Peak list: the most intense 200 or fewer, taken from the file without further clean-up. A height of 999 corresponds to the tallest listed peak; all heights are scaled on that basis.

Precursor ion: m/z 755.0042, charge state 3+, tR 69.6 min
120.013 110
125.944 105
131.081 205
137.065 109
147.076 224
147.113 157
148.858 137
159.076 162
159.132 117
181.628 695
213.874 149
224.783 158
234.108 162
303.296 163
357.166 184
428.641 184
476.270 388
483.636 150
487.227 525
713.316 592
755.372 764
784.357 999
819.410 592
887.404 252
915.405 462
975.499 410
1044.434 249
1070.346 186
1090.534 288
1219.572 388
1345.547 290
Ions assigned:
y1 +K: 147.113
y4 +SEI: 476.270
y7 +DEV: 819.410
y9 +GV: 975.499
y10 +D: 1090.534
y11 +E: 1219.572
b4: 487.227
b6 +PE: 713.316
b6(2+): 357.166
b7 +A: 784.357
b8 +M: 915.405
b9 +E: 1044.434
b12 +EDG: 1345.547
a8: 887.404
Peptide matches: {"RSENPEAMEEDGVDEVSEIK": "99%"}
Mods: none; Formula: C91H147N25O40S; Error: -2.2 ppm; Explained intensity: 60%; Backbone bonds with an ion: 11 of 19; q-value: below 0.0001; Precursor neutral mass: 2261.991 Da

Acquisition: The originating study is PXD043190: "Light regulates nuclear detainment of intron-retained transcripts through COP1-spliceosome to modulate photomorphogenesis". Organism: Arabidopsis thaliana. Conditions of this sample: genotype: DCS2 overexpression (YFP tag); treatment: immunoprecipitation bait DCS2 (YFP tag). The protease used was trypsin. Fragmentation: HCD; instrument: Orbitrap Fusion.